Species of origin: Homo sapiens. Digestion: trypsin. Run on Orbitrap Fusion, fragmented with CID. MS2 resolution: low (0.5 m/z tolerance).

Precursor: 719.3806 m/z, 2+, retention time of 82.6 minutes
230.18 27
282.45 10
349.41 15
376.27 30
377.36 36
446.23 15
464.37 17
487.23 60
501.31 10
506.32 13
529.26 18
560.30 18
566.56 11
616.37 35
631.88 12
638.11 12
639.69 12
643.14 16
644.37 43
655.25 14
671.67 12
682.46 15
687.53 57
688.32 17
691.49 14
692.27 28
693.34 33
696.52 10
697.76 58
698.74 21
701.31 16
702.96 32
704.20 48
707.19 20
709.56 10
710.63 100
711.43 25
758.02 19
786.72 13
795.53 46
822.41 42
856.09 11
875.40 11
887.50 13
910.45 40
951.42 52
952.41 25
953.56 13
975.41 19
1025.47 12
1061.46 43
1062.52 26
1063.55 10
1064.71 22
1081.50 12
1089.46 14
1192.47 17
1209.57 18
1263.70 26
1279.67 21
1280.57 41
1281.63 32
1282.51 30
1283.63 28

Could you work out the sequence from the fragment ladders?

The precursor ion (m/z 719.3806, charge 2+) has a neutral mass of 1436.747 Da.

The y ladder begins at 19.018 (water plus a proton) and is read from the C-terminus:
y? 487.23: +468.21 = a gap that this step does not resolve
y? 616.37: +129.14 = E
y? 1061.46: +445.09 = a gap that this step does not resolve
What remains between the final y ion and the whole peptide (MH+)? 376.29 = F with the terminal +229.16

b ladder (N-terminus first), start = proton (1.007):
b1 377.36: +376.35 = F with the terminal +229.16
b2 464.37: +87.01 = S
b4 693.34: +228.97 = maybe D + N, or Q + T; order not shown
b5 822.41: +129.07 = E
b6 951.42: +129.01 = E
b8 1192.47: +241.05 = maybe L/I + Q; order not shown
b9 1263.70: +71.23 = A
Gap between the last b ion and the whole peptide (MH+, less water): 156.04 = R

These steps get as far as [+229.1629]-FS(228.97 Da)EE(241.05 Da)AR, leaving the gaps open.

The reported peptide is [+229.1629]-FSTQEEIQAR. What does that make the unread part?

TQ accounts for the 228.97 gap (calc. 229.106).
IQ accounts for the 241.05 gap (calc. 241.143).
Calculated mass 1436.746 Da; observed 1436.747 Da.

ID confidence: very high
Ion assignments: 487.23 (y4); 616.37 (y5); 1061.46 (y9); 377.36 (b1); 464.37 (b2); 693.34 (b4); 822.41 (b5); 951.42 (b6); 1192.47 (b8); 1263.70 (b9); 446.23 (b2-H2O); 710.63 (p-H2O++); 952.41 (b6 M+1); 1062.52 (y9 M+1)